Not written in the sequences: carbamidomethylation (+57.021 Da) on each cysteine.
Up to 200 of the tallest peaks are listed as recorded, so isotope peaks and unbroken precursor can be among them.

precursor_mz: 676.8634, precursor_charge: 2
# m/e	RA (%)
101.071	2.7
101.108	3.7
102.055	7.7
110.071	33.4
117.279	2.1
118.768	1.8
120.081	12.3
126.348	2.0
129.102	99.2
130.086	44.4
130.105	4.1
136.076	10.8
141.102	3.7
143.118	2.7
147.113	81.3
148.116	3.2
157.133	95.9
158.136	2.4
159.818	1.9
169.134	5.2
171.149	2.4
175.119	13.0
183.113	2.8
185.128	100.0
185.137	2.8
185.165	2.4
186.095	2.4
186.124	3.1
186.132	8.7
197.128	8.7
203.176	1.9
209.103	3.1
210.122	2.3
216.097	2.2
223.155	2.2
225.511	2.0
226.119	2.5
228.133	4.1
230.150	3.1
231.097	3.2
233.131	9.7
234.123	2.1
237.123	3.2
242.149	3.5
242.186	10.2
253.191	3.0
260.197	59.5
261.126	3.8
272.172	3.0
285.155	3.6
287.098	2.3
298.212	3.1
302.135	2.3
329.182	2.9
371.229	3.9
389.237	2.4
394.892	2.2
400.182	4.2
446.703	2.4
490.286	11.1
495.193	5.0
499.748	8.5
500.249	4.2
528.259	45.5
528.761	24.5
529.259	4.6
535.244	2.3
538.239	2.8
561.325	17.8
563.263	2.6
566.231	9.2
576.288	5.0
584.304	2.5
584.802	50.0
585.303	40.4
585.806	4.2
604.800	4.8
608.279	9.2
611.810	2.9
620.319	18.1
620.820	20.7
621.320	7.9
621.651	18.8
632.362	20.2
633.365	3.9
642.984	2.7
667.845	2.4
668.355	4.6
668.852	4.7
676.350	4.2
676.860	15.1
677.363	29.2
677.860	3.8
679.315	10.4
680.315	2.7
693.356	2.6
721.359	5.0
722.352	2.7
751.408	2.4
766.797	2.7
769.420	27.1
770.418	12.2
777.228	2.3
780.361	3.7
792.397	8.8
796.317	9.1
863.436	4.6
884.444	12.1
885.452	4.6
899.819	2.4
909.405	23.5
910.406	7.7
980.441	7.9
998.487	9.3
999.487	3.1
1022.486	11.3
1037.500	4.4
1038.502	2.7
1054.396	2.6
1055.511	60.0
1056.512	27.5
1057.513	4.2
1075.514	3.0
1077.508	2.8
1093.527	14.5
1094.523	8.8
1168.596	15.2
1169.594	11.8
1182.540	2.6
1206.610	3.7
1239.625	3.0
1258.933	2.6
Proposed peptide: IAIGNDHAATELK
Conf.: 99%
Modified residues: none
Chemical formula: C58H97N17O20
Monoisotopic mass: 1351.7096 Da
Precursor mass error: +2.0 ppm
Explained intensity: 76%
Cleavages seen: 12 of 12
Protein match: Ribose-5-phosphate isomerase B (rpiB, C7GF79)
Position in protein: 7-19
Protein's organism: Roseburia intestinalis
Measured neutral mass: 1351.712 Da
Order not shown by the fragments: none
Ion assignments: 101.11: imm(K), 102.06: imm(E), 110.07: imm(H), 129.10: y(1)-H2O+, 130.09: y(1)-NH3+, 130.11: y(1)-H2O+ isotope, 147.11: y(1)+, 148.12: y(1)+ isotope, 157.13: a(2)+, 158.14: a(2)+ isotope, 185.13: b(2)+, 209.10: internal HA, 231.10: internal TE, 242.15: internal AIG, 242.19: y(2)-H2O+, 260.20: y(2)+, 285.16: internal IGN, 287.10: internal GND, 298.21: b(3)+, 302.14: internal ATE, 371.23: y(3)-H2O+, 389.24: y(3)+, 400.18: internal IGND, 490.29: y(4)+, 499.75: y(9)++, 500.25: y(9)++ isotope, 528.26: y(10)++, 528.76: y(10)++ isotope, 529.26: y(10)++ 2nd isotope, 561.33: y(5)+, 576.29: y(11)-NH3++, 584.30: b(6)+, 584.80: y(11)++, 585.30: y(11)++ isotope, 585.81: y(11)++ 2nd isotope, 611.81: y(12)-NH3++, 620.32: y(12)++, 620.82: y(12)++ isotope, 621.32: y(12)++ 2nd isotope, 632.36: y(6)+, 633.37: y(6)+ isotope, 676.86: precursor++, 721.36: b(7)+, 751.41: y(7)-H2O+, 769.42: y(7)+, 770.42: y(7)+ isotope, 792.40: b(8)+, 863.44: b(9)+, 884.44: y(8)+, 885.45: y(8)+ isotope, 998.49: y(9)+, 999.49: y(9)+ isotope, 1037.50: y(10)-H2O+, 1038.50: y(10)-H2O+ isotope, 1055.51: y(10)+, 1056.51: y(10)+ isotope, 1057.51: y(10)+ 2nd isotope, 1075.51: b(11)-H2O+, 1093.53: b(11)+, 1094.52: b(11)+ isotope, 1168.60: y(11)+, 1169.59: y(11)+ isotope, 1206.61: b(12)+, 1239.63: y(12)+

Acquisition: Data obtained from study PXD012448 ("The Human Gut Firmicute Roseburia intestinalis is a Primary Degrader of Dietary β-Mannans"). organism=Roseburia intestinalis L1-82. Mid-exponential cultures; bead-beating lysis, TCA precipitation, SDS-PAGE cut into five slices, in-gel tryptic digestion, C18 ZipTip desalting; nanoLC-MS/MS on Q Exactive; MaxQuant label-free quantification. The sample: strain: L1-82; genome: PRJNA30005; medium: YCFA with 0.5% glucose; time: mid-exponential phase. Digest: trypsin. Precursors were fragmented using HCD; instrument: Q Exactive.